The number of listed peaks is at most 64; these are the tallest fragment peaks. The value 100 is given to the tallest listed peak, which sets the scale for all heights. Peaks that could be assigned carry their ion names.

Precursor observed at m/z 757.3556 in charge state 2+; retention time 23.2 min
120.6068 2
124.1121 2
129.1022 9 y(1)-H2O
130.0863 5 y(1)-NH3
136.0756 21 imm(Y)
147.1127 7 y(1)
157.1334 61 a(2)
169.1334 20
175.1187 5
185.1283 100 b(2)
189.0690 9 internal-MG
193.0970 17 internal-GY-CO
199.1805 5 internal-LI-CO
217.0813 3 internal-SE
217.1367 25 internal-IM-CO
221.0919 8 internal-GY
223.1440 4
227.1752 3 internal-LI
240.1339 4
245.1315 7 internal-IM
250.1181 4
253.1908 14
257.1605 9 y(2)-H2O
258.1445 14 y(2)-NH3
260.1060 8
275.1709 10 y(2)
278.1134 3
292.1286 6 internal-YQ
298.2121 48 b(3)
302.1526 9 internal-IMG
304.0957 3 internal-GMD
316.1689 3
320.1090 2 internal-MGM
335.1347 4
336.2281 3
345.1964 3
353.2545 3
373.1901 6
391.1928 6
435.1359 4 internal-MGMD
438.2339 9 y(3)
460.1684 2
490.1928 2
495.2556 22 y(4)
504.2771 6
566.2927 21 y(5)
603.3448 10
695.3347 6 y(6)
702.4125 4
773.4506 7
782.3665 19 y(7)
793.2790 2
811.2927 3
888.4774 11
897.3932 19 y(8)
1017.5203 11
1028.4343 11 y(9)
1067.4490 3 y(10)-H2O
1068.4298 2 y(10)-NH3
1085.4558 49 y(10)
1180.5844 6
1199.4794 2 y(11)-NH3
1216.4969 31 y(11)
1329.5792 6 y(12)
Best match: ALIMGMDSEAGYQK (0.99)
Error: +0.9 ppm; Matched intensity: 78%; Bonds covered: 12 of 13; Order taken from the database: A1-L2

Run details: The digest was prepared with trypsin. The spectra come from Q Exactive, and fragmentation was by HCD.